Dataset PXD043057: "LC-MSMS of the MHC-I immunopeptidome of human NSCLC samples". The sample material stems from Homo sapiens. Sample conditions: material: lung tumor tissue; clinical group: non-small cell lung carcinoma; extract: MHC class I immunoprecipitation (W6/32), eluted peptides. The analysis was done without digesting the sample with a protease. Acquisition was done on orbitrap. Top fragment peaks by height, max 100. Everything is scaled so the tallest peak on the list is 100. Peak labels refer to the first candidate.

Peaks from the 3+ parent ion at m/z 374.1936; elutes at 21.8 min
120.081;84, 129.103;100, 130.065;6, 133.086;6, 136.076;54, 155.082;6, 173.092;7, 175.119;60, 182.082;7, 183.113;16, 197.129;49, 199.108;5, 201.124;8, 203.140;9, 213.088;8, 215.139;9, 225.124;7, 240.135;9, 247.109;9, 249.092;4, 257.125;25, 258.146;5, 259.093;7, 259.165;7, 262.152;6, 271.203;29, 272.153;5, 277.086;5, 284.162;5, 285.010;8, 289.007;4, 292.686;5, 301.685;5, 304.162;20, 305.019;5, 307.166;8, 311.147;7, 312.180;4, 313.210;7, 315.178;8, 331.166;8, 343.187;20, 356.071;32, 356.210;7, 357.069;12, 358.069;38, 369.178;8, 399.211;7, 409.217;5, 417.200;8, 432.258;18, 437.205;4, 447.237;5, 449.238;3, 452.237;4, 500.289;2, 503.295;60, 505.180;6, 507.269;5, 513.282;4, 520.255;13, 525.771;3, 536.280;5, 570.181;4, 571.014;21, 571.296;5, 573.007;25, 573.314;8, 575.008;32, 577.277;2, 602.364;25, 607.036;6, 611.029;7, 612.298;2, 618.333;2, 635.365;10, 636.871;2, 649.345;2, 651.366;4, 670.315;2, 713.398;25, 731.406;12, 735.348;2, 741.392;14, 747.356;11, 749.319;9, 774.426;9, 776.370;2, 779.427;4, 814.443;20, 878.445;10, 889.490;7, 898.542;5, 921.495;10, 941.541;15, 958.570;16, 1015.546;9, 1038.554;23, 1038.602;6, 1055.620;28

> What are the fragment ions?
{"175.12": "y1", "304.16": "y2", "432.26": "y3", "503.30": "y4", "602.36": "y5", "301.69": "y5++", "731.41": "y6", "878.45": "y7", "713.40": "y6-H2O", "814.44": "y7-CH4SO", "225.12": "b2-H2O", "215.14": "a2"}

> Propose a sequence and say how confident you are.
EIM[Oxidation]EVAKER (0.99)

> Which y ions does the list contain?
y1, y2, y3, y4, y5, y6 and y7.

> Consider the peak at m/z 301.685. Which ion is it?
The peak at m/z 301.685 is y5++: the last 5 residues (VAKER), charge 2+.

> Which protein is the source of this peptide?
Splicing factor ESS-2 homolog (ESS2, Q96DF8), residues 165 to 173.

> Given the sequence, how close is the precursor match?
The mass error is -0.4 ppm, as the calculated m/z is 374.1937.